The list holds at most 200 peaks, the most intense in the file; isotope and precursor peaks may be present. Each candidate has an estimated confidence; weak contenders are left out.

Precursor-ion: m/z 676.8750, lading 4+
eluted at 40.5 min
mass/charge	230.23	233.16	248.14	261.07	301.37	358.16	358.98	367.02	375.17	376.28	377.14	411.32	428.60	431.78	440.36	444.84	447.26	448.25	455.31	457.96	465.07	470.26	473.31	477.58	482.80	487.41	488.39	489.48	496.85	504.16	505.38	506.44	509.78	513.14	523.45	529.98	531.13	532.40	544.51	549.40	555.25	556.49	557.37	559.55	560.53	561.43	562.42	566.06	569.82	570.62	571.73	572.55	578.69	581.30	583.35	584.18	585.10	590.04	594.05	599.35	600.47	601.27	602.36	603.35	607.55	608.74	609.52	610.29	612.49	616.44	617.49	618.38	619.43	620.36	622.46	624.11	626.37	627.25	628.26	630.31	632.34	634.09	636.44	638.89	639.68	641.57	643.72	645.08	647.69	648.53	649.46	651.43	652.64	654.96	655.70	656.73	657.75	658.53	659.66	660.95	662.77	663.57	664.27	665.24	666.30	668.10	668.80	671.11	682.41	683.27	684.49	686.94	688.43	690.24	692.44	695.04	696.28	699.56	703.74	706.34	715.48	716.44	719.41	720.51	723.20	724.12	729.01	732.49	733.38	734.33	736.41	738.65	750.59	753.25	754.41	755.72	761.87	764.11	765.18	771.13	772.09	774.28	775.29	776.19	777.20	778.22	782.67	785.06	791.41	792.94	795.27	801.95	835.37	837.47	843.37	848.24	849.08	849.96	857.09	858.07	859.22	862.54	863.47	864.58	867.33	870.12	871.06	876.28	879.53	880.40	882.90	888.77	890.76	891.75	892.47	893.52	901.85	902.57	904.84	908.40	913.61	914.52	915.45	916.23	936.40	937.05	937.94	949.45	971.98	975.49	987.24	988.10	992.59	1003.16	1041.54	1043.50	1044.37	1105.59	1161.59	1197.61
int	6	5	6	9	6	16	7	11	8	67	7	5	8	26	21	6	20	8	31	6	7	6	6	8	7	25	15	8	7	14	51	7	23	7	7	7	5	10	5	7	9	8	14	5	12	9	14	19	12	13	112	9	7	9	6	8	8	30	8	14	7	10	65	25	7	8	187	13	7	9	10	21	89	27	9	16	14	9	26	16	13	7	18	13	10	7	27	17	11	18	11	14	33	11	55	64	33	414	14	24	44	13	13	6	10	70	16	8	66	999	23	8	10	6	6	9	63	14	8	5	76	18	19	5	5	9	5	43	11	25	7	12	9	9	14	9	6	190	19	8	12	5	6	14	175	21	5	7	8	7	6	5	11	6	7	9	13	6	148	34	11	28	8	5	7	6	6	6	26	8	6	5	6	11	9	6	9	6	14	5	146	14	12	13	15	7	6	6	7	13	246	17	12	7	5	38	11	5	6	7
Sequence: [TMT6plex]-EVTEFGNK[TMT6plex]YWLM[Oxidation]LNEK[TMT6plex]
Assignment confidence: near certain, 99%
Modifications: a TMT 6/10/11-plex tag on the N-terminus, a TMT 6/10/11-plex tag on K8, oxidation on M12 and a TMT 6/10/11-plex tag on K16
Chemical formula: C116[13C]12H197N24[15N]3O34S
Calculated mass: 2703.4551 Da
Precursor mass error: +5.8 ppm
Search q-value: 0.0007
Protein match: Prostaglandin E synthase 2 (PTGES2, Q9H7Z7)
Position in protein: 201-216
Species: Homo sapiens
Neutral mass: 2703.471 Da
Residues the ladder does not order: E1-K8
Matched peaks: {"376.28": "y_1", "505.38": "y_2", "619.43": "y_3", "732.49": "y_4", "879.53": "y_5", "590.04": "y_7 2+", "682.41": "b_8 2+", "764.11": "b_9 2+", "857.09": "b_10 2+", "913.61": "b_11 2+", "987.24": "b_12 2+", "1043.50": "b_13 2+", "487.41": "y_2-H2O", "602.36": "y_3-NH3", "715.48": "y_4-NH3", "862.54": "y_5-NH3", "377.14": "y_1 iso1", "506.44": "y_2 iso1", "603.35": "y_3-NH3 iso1", "620.36": "y_3 iso1", "716.44": "y_4-NH3 iso1", "733.38": "y_4 iso1", "863.47": "y_5-NH3 iso1", "880.40": "y_5 iso1"}

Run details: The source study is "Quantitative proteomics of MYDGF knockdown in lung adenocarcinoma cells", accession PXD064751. Source species: Homo sapiens. Proteolysis: trypsin. Spectra were acquired by CID fragmentation; the instrument was Orbitrap Fusion Lumos. Low-resolution MS/MS; allow 0.5 m/z on fragment masses.